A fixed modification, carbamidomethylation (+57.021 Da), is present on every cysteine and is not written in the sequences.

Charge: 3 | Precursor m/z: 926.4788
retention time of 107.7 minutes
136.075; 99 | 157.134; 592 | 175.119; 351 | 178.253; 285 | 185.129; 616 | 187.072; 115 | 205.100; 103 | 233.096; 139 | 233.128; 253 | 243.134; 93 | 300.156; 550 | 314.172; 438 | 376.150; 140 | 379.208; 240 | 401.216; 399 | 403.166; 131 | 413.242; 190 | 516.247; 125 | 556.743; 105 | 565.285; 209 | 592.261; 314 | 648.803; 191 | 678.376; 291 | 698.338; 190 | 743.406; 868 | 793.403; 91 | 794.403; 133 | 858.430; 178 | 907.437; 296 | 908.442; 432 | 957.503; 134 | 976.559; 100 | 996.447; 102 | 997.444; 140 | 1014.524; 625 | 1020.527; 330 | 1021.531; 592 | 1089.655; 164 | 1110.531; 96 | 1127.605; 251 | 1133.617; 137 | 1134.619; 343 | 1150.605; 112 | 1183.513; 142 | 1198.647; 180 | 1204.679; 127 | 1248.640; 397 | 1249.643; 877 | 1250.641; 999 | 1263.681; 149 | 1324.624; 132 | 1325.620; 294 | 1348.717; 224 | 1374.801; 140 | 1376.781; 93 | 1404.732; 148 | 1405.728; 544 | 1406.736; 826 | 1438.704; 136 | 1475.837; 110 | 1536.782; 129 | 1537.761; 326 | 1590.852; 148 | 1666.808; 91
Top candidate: GSHNLENSMAAALVALALGVDPEQLTR
Estimated confidence: high, 90%
Modified residues: none | Molecular formula: C118H197N35O40S | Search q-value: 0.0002 | Measured neutral mass: 2776.415 Da
Peak assignments:
y1 175.119
b11++ 556.743
b12++ 592.261
b13++ 648.803
b14++ 698.338
y6 743.406
y7 858.430
y8 957.503
y9 1014.524
y10 1127.605
b12 1183.513
y11 1198.647
Apparently also in the isolation window: DALLISQLAFFDDPER (2+, m/z 925.47): b2 187.072, b3 300.156, y3 401.216, b4 413.242, y8 996.447, y11 1324.624

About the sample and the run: The sample under study is from Moorella thermoacetica ATCC 39073. Enzyme: trypsin. How were the spectra acquired? On Orbitrap Fusion Lumos, using HCD.